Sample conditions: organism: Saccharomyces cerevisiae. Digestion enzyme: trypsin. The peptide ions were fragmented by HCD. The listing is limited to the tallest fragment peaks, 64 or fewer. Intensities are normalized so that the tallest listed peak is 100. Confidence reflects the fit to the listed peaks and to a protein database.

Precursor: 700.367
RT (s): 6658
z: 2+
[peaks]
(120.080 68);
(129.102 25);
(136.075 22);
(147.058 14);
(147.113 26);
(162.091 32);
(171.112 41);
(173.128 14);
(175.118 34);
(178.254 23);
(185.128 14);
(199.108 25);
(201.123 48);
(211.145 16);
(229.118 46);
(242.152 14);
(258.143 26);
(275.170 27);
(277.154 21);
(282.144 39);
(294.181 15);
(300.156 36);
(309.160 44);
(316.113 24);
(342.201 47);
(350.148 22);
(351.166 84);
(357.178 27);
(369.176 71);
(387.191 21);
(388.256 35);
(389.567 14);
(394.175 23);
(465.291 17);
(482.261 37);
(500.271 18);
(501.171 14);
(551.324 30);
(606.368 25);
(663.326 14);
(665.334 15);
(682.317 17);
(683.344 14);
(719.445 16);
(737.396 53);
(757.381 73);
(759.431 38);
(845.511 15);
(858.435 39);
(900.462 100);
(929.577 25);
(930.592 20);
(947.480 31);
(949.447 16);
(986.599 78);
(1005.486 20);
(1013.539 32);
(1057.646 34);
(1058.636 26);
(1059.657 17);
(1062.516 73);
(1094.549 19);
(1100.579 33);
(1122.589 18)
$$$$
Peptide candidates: {"GEISIYLWYQK": 0.45, "GESIIYLWYQK": 0.30}
The order of two neighbouring residues is in doubt.
Precursor neutral mass: 1398.719 Da
Fragment ions under the best match: y1-H2O = 129.10, Imm-Y = 136.08, y1 = 147.11, y2-NH3 = 258.14, y2 = 275.17, b3-H2O = 282.14, b3 = 300.16, b4-H2O = 369.18, b4 = 387.19, b5-H2O = 482.26, b5 = 500.27, b6 = 663.33, y5 = 737.40, y6 = 900.46, y7 = 1013.54, y8 = 1100.58
Probably co-isolated: LDLAGPLLAQLFK, charge 2, m/z 699.92; its peaks: b2 = 229.12, y2 = 294.18, b3 = 342.20, y6 = 719.45, y8 = 929.58, y9 = 986.60, y10 = 1057.65